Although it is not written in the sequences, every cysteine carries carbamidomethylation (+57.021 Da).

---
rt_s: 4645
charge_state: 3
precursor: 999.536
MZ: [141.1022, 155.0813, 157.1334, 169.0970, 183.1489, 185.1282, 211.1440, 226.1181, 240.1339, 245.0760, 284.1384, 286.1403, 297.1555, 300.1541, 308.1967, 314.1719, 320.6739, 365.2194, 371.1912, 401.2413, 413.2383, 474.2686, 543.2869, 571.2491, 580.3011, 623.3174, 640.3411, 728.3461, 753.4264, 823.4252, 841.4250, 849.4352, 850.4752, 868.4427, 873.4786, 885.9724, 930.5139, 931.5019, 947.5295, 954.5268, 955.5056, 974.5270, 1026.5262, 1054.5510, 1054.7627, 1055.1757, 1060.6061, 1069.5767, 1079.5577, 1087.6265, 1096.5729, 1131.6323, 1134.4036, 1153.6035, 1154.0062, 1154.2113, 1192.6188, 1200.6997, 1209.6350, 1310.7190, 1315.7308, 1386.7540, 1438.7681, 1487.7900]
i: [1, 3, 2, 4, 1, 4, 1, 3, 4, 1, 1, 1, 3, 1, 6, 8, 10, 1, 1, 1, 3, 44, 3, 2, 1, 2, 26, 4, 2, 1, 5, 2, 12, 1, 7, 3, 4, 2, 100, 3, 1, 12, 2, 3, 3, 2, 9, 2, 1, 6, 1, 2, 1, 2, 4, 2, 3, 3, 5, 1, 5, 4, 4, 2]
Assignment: LAEVADELIDKLQSDGPAALPPLPPSSPR
Estimated probability: 0.99
Mods: none | Bonds covered: 15 of 28 | Source protein: Putative mutator protein MutT4 (mutT4, P9WIX7) | Location: 193-221 | Observed mass: 2995.586 Da | Order taken from the database: L1-A2, A5-E7, D10-L12, S14-G16, P17-A19, P25-R29
Interpreted peaks: 141.1022 = PA-CO internal, 155.0813 = GP internal, 157.1334 = a2, 169.0970 = PA internal, 183.1489 = LP-CO internal, 185.1282 = b2, 211.1440 = LP internal, 226.1181 = GPA internal, 240.1339 = PAA internal, 245.0760 = DE internal, 286.1403 = VAD internal, 297.1555 = GPAA internal, 300.1541 = AEV internal, 308.1967 = LPP internal, 314.1719 = b3, 320.6739 = y6++, 371.1912 = AEVA internal, 413.2383 = b4, 474.2686 = y9++, 543.2869 = y5, 623.3174 = y6-NH3, 640.3411 = y6, 728.3461 = b7, 753.4264 = y7, 823.4252 = b8-H2O, 841.4250 = b8, 849.4352 = b16++, 850.4752 = y8, 930.5139 = y9-NH3, 931.5019 = y9-NH3 M+1, 947.5295 = y9, 954.5268 = b9, 1060.6061 = y10, 1310.7190 = b12, 1438.7681 = b13

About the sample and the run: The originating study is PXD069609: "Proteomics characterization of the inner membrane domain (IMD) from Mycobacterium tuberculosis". Organism: Mycobacterium tuberculosis TBR27. Sample details: material: inner membrane domain fraction; medium: Middlebrook 7H9 with OADC. The proteins had been digested by trypsin. Data acquired on Q Exactive.